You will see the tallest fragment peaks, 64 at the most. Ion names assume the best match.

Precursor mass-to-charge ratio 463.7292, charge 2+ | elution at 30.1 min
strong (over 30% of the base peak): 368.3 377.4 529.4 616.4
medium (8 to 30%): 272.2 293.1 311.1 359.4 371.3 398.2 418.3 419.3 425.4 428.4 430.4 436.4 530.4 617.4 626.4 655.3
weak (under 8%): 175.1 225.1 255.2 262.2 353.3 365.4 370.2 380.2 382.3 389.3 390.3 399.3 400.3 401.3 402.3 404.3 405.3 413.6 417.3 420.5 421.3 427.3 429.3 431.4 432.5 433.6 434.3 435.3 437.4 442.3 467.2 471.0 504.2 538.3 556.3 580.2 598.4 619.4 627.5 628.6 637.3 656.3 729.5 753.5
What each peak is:
y1: 175.1
y2-NH3: 255.2
y2: 272.2
b2-H2O: 293.1
b2: 311.1
y3-H2O: 353.3
a3: 370.2
y3: 371.3
y7²⁺: 377.4
b3-H2O: 380.2
b3: 398.2
b3 M+1: 399.3
y4-NH3: 425.4
y4: 442.3
b4-H2O: 467.2
y5: 529.4
y5 M+1: 530.4
b5-H2O: 538.3
b5: 556.3
y6-H2O: 598.4
y6: 616.4
y6 M+1: 617.4
b6-H2O: 637.3
b6: 655.3
b6 M+1: 656.3
y7: 753.5
Candidate sequences:
  (+42.01)-MHSSAVPR (almost certain)
Elemental formula: C38H63N13O12S
Calculated mass: 925.4440 Da
Precursor error: -0.1 ppm
Share of listed intensity explained: 58%
Bonds covered: 7 of 7
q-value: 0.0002
Precursor neutral mass: 925.444 Da
Order not fixed by the main ion series: none

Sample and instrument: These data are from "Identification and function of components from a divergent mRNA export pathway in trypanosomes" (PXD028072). Species sampled: Trypanosoma cruzi Dm28c. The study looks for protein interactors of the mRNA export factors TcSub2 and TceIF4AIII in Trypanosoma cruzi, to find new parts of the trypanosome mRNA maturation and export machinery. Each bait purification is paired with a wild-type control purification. Experimental condition: strain: Dm28c; genotype: wild type. The digestion used trypsin. The experiment used LTQ Orbitrap XL ETD as its mass spectrometer. Low-resolution MS/MS; allow 0.5 m/z on fragment masses.